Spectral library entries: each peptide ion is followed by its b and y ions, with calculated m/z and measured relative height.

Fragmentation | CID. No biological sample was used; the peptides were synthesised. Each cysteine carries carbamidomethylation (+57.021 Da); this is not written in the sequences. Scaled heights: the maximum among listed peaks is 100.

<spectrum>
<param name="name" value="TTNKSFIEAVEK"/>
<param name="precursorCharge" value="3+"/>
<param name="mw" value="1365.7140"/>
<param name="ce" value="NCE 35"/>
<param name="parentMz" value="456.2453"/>
<m_z>147.1128 203.1026 276.1554 288.1554 317.1456 340.1741 344.6974 375.2238 396.7162 418.2316 445.2405 446.2609 496.7560 525.7951 532.2725 546.2902 575.3035 582.8166 633.3405 679.3409 688.3876 792.4250</m_z>
<rel>4 11 9 4 11 6 15 13 6 9 17 28 2 4 2 2 57 100 21 19 13 4</rel>
<assignment>"y1" "b2" "y2" "y5++" "b3" "b6++" "y6++" "y3" "b7++" "y7++" "b4" "y4" "b9++" "y9++" "b5" "b10++" "y5" "y10++" "y11++" "b6" "y6" "b7"</assignment>
</spectrum>

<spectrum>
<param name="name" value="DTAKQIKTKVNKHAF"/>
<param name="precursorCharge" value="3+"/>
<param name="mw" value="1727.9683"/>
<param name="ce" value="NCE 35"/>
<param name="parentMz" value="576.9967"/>
<m_z>208.6106 217.0819 237.1234 374.1823 416.2140 422.2454 443.7533 472.7693 502.2773 507.8008 536.8167 544.2725 593.3588 614.3564 616.3202 657.3566 678.4039 715.3886 721.4355 746.9333 756.9541 782.4519 785.4516 843.4835 944.5312</m_z>
<rel>13 13 17 39 4 13 17 26 13 52 17 52 17 13 13 57 100 26 35 22 83 13 13 13 9</rel>
<assignment>"b4++" "b2" "y2" "y3" "b4" "y7++" "b8++" "y8++" "y4" "b9++" "y9++" "b5" "y10++" "b11++" "y5" "b6" "b12++" "y6" "y12++" "b13++" "y13++" "b14++" "b7" "y7" "y8"</assignment>
</spectrum>

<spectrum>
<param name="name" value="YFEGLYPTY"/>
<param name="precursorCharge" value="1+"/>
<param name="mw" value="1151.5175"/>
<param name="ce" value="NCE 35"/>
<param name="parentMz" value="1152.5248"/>
<m_z>380.1816 440.1816 497.2031 543.2449 610.2871 713.3505 773.3505 842.3931 870.4033 971.4509</m_z>
<rel>11 4 5 24 11 2 100 8 3 18</rel>
<assignment>"y3" "b3" "b4" "y4" "b5" "y6" "b6" "y7" "b7" "b8"</assignment>
</spectrum>

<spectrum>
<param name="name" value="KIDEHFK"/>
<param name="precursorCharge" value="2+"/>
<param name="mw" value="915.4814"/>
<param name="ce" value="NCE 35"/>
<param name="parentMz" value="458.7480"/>
<m_z>147.1128 242.1863 294.1812 312.1610 357.2133 385.6952 394.7005 431.2401 486.2558 560.2827 623.3148 675.3097 770.3832 788.3937</m_z>
<rel>14 14 17 3 17 3 45 76 7 17 28 55 52 100</rel>
<assignment>"y1" "b2" "y2" "b5++" "b3" "b6++" "y6++" "y3" "b4" "y4" "b5" "y5" "b6" "y6"</assignment>
</spectrum>

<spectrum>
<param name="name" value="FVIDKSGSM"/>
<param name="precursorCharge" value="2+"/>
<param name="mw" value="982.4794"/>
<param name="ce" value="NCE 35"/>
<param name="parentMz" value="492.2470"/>
<m_z>247.1441 360.2282 369.1786 475.2551 509.2388 603.3501 624.2657 737.3498 834.4356 836.4182</m_z>
<rel>32 5 4 2 3 1 17 100 3 2</rel>
<assignment>"b2" "b3" "y7++" "b4" "y5" "b5" "y6" "y7" "b8" "y8"</assignment>
</spectrum>

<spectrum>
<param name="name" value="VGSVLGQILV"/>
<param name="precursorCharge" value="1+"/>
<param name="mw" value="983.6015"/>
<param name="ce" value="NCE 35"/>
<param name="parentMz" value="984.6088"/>
<m_z>456.2816 513.3031 529.3344 641.3617 642.4185 741.4869 754.4457 828.5189 867.5298 885.5404</m_z>
<rel>4 2 5 14 15 2 74 1 100 7</rel>
<assignment>"b5" "b6" "y5" "b7" "y6" "y7" "b8" "y8" "b9" "y9"</assignment>
</spectrum>

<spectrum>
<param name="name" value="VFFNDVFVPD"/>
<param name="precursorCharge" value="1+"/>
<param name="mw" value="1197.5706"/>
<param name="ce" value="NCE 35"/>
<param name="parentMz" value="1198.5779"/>
<m_z>623.2824 722.3508 869.4192 952.4411 968.4876 1065.5404</m_z>
<rel>3 4 14 5 100 5</rel>
<assignment>"b5" "b6" "b7" "y8" "b8" "b9"</assignment>
</spectrum>

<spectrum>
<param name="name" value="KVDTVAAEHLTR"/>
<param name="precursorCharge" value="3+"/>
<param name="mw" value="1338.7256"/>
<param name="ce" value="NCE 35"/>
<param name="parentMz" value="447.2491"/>
<m_z>175.1190 228.1707 263.6584 272.1605 276.1666 307.6790 328.1797 343.1976 363.6983 389.2507 399.2169 407.7189 448.7511 476.2484 499.2749 526.3096 532.7904 543.3137 556.7884 583.3142 606.3226 614.3508 655.3522 685.3879 726.3893 797.4265 814.4305 896.4948</m_z>
<rel>4 3 40 2 20 1 5 6 11 39 29 1 2 21 42 42 5 6 100 3 100 8 18 7 24 32 10 4</rel>
<assignment>"y1" "b2" "y4++" "b5++" "y2" "b6++" "y5++" "b3" "y6++" "y3" "y7++" "b8++" "y8++" "b9++" "y9++" "y4" "b10++" "b5" "y10++" "b11++" "y11++" "b6" "y5" "b7" "y6" "y7" "b8" "y8"</assignment>
</spectrum>

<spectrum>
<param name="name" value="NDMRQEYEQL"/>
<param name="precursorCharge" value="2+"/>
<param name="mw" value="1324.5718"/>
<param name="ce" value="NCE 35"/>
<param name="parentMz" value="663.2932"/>
<m_z>230.0771 260.1605 361.1176 389.2031 469.1953 517.2188 533.7166 548.7582 552.2664 597.7458 606.2717 645.2773 774.3199 809.3676 937.3832 965.4687 1066.4258 1096.5092</m_z>
<rel>2 7 2 5 2 6 20 2 8 100 3 18 18 2 25 4 26 3</rel>
<assignment>"b2" "y2" "b3" "y3" "b7++" "b4" "b8++" "y8++" "y4" "b9++" "y9++" "b5" "b6" "y6" "b7" "y7" "b8" "y8"</assignment>
</spectrum>

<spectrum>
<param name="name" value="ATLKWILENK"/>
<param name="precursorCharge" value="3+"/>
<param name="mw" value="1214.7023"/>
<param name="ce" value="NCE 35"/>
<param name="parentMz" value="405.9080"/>
<m_z>173.0921 252.1448 261.1557 300.6788 308.6869 357.2209 390.1983 414.2711 465.7740 478.2842 503.2824 522.3160 572.8398 600.3504 616.3665 713.4344</m_z>
<rel>13 15 6 1 3 6 20 3 12 2 43 100 18 5 1 13</rel>
<assignment>"b2" "y4++" "y2" "b5++" "y5++" "b6++" "y3" "b4" "y7++" "b8++" "y4" "y8++" "y9++" "b5" "y5" "b6"</assignment>
</spectrum>

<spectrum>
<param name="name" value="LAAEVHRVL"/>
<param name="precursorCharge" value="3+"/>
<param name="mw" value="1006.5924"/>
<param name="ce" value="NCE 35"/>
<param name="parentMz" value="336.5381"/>
<m_z>185.1284 312.2030 376.7243 385.2082 387.2714 412.2429 438.7561 447.7614 524.3303</m_z>
<rel>12 15 2 2 1 100 1 89 2</rel>
<assignment>"b2" "y5++" "y6++" "b4" "y3" "y7++" "b8++" "y8++" "y4"</assignment>
</spectrum>

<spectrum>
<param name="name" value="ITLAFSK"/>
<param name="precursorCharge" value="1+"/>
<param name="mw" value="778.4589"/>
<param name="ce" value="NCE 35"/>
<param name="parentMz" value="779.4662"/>
<m_z>234.1448 328.2231 381.2133 399.2602 452.2504 546.3286 565.3344 633.3607 666.3821</m_z>
<rel>11 20 100 37 46 38 68 58 37</rel>
<assignment>"y2" "b3" "y3" "b4" "y4" "b5" "y5" "b6" "y6"</assignment>
</spectrum>

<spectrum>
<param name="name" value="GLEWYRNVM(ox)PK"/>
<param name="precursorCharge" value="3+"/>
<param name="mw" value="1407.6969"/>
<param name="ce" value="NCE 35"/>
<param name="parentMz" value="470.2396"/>
<m_z>171.1128 244.1656 300.1554 380.7104 391.2010 403.2032 460.2247 462.2420 486.2347 555.2817 583.2766 604.3123 619.8030 631.8030</m_z>
<rel>7 1 2 3 2 3 2 7 1 14 3 4 100 5</rel>
<assignment>"b2" "y2" "b3" "y6++" "y3" "b6++" "b7++" "y7++" "b4" "y8++" "b9++" "y5" "y9++" "b10++"</assignment>
</spectrum>